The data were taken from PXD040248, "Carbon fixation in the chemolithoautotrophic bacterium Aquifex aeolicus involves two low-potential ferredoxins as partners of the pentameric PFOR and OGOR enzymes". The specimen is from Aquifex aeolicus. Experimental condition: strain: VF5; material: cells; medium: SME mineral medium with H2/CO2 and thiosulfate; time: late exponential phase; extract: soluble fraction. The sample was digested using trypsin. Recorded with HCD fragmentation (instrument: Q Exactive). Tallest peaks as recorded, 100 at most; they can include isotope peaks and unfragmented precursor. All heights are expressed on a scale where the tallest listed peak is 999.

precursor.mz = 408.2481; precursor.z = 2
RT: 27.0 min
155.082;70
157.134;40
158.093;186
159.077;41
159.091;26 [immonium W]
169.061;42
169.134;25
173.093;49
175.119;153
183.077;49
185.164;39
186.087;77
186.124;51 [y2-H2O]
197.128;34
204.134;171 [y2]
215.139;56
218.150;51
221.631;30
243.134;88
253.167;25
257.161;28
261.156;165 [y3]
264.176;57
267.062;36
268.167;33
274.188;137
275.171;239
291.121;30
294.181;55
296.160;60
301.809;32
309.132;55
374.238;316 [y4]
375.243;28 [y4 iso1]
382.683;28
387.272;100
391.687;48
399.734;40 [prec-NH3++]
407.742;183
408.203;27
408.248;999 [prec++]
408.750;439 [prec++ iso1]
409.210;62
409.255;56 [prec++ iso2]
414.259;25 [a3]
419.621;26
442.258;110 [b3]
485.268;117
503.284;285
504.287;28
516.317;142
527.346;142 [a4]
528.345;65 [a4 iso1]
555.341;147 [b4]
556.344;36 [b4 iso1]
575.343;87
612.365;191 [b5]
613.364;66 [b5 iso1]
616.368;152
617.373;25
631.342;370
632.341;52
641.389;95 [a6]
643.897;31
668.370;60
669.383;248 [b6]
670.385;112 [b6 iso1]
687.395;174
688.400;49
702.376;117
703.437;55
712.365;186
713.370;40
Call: RVWIGGK (good)
Formula: C38H62N12O8
Calculated mass: 814.4814 Da
Mass error: +0.4 ppm
Bonds covered: 4 of 6
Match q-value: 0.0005
Protein match: Sulfur oxidation protein SoxB (soxB, O67671)
Taxon: Aquifex aeolicus
Measured neutral mass: 814.482 Da
Stretches of unproven order: R1-W3